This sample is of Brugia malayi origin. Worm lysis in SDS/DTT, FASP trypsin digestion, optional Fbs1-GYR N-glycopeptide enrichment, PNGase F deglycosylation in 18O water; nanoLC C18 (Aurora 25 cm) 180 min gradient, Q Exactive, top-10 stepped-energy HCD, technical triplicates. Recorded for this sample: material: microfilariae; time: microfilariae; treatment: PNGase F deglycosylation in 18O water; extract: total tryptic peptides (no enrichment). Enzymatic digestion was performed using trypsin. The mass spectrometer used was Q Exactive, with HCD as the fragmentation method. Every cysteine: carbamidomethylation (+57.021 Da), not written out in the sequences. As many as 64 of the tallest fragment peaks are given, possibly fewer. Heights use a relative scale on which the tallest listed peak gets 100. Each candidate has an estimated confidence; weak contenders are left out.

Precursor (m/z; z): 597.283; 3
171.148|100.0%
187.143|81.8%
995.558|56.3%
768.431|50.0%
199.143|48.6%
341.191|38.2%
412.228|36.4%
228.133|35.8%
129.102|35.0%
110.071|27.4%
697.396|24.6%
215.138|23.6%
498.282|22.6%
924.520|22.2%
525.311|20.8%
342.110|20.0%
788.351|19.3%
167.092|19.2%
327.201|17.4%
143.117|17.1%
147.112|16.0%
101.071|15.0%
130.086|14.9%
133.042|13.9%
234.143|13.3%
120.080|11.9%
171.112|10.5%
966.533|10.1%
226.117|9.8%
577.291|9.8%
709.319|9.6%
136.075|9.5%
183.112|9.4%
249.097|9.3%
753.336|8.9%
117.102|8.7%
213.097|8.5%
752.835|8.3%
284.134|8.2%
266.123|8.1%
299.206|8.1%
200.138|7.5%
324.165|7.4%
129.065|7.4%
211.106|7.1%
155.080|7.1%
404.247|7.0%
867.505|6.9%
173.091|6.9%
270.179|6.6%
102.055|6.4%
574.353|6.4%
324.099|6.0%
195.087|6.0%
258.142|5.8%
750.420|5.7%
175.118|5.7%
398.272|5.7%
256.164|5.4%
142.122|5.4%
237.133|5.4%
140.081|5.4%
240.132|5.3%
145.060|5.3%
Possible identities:
1) TLASGGSCTDEHGIGISK | 90%
Mods: only the fixed ones | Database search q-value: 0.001 | Protein match: D-lactate dehydrogenase (cytochrome) (Bm1_34710, A0A1P6BYY1) | Protein's organism: Brugia malayi | Observed mass: 1788.827 Da | Order not shown by the fragments: T1-L2, G5-H12, G13-I14, G15-I16
Peak assignments: a2 187.143; int. GIG 228.133; y1-H2O 129.102; immonium H 110.071; b2 215.138; y16++ 788.351; y1 147.112; y1-NH3 130.086; immonium C(cam) 133.042; y2 234.143; y14++ 709.319; y15++ M+1 753.336; y15++ 752.835; y4 404.247; immonium E 102.055; y6 574.353; int. GIS 258.142; int. GIS-H2O 240.132